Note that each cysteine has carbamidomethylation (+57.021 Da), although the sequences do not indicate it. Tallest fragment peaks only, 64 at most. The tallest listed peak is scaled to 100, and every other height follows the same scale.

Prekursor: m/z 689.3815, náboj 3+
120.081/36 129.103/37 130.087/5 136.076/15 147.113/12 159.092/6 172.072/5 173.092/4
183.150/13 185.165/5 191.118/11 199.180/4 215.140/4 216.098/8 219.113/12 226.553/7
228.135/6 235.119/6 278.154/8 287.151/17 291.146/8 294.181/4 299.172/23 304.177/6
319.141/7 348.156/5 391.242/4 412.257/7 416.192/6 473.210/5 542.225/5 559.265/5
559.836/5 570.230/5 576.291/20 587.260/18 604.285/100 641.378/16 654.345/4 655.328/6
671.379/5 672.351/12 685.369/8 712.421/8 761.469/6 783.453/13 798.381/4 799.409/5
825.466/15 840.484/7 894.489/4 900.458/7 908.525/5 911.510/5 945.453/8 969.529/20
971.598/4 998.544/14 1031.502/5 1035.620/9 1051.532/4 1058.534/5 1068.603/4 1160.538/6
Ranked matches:
* KVLIVDGDEVSQAAPHLFK, probability 0.50
* KVLIVDGDEVSQAAPHIFK, probability 0.50
Explained peaks for the leading candidate: imm F (120.08); y1-18 (129.10); y1-17 (130.09); y1 (147.11); y2 (294.18); y5 (641.38); y6 (712.42); y7 (783.45); b8 (840.48); y8-17 (894.49); y8 (911.51); b9 (969.53); y9 (998.54); b10 (1068.60)

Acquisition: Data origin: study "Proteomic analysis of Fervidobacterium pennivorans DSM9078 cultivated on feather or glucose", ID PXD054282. Source organism: Fervidobacterium pennivorans DSM 9078. Sample conditions: strain: DSM 9078; genome: CP003260. The peptides come from proteins digested with trypsin. Recorded on Orbitrap Exploris 480.